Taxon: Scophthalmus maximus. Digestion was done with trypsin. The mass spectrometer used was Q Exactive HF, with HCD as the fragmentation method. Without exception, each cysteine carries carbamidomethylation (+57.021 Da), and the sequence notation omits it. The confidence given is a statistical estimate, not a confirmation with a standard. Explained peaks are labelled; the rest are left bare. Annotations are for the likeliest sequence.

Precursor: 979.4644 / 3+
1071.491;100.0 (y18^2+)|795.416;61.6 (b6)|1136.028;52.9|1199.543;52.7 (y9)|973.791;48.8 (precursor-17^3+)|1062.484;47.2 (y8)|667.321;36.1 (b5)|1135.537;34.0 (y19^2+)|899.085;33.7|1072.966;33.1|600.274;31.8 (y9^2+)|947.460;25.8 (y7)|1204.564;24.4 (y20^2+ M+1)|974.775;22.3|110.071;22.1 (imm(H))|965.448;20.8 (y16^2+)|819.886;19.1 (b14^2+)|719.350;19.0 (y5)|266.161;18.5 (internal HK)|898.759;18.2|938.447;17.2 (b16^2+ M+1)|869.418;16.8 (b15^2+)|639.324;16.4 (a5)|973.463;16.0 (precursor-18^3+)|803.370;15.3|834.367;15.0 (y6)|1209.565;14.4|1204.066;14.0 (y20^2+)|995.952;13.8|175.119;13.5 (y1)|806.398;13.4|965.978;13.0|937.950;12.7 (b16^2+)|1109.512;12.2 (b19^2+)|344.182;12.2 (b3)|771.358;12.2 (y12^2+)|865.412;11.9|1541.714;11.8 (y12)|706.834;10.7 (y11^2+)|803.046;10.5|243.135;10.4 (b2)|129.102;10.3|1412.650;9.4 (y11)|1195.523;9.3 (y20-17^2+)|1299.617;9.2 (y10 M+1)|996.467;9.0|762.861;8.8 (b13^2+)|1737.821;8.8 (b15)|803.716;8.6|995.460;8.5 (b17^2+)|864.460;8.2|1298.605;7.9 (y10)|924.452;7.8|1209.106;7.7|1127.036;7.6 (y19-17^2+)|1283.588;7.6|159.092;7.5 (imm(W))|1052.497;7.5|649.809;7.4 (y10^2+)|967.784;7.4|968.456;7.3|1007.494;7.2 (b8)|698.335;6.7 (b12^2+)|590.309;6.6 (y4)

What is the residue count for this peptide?
The peptide has 24 residues.

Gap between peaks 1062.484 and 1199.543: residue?
Difference 137.059, in line with histidine (H) (residue mass 137.059).

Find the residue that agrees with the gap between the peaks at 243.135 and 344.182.
The peaks are 101.047 apart, matching threonine (T) with residue mass 101.048.

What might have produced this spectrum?
IETWHKPDMGTVENVHDLDEQTWR [firm, 99%]

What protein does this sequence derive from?
Phosphatidylinositol transfer protein beta isoform (pitpnb, A0A8D3BTK1), residues 118 to 141; the same sequence is also encoded elsewhere (other genes: 2).

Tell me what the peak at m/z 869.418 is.
It is b15^2+ at m/z 869.418: the first 15 residues (IETWHKPDMGTVENV), charge 2+.